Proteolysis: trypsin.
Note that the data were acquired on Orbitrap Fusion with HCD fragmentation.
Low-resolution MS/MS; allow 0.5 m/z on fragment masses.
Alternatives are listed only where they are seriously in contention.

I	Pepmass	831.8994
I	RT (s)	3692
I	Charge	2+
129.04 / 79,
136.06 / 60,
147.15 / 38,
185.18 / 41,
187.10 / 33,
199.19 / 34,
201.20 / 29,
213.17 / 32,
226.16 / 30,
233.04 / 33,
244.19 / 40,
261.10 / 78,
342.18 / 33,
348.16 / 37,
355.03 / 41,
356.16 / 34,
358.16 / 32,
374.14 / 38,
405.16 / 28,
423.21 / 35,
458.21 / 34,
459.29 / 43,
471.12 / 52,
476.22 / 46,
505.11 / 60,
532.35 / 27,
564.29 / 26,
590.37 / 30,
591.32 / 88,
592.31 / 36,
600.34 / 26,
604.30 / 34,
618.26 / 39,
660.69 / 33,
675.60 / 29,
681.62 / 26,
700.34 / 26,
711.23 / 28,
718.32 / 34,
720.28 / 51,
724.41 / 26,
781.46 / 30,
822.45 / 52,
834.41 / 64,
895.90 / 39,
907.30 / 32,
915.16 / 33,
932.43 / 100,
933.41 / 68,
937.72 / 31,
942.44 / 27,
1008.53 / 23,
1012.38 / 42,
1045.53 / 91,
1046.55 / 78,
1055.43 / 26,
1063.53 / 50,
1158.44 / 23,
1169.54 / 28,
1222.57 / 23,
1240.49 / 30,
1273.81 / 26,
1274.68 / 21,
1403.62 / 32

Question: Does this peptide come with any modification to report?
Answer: No, none.

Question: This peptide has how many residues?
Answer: Peptide length = 14 residues.

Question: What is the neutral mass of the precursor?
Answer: The m/z less the proton mass (1.00728), all multiplied by 2, is 1661.784 Da.

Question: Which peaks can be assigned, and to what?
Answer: 147.15 y1; 348.16 y3; 476.22 y4; 591.32 y5; 720.28 y6; 932.43 y8; 1045.53 y9; 1158.44 y10; 1273.81 y11; 261.10 b2; 505.11 b4; 618.26 b5; 129.04 y1-H2O; 600.34 b5-H2O; 1055.43 b9-NH3; 1169.54 b10-H2O; 233.04 a2; 592.31 y5 M+1; 933.41 y8 M+1; 1274.68 y11 M+1

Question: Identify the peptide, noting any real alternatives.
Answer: MEEDILVLEDQNSK
How sure: confident, 99%

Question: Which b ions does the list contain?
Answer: b2, b4 and b5.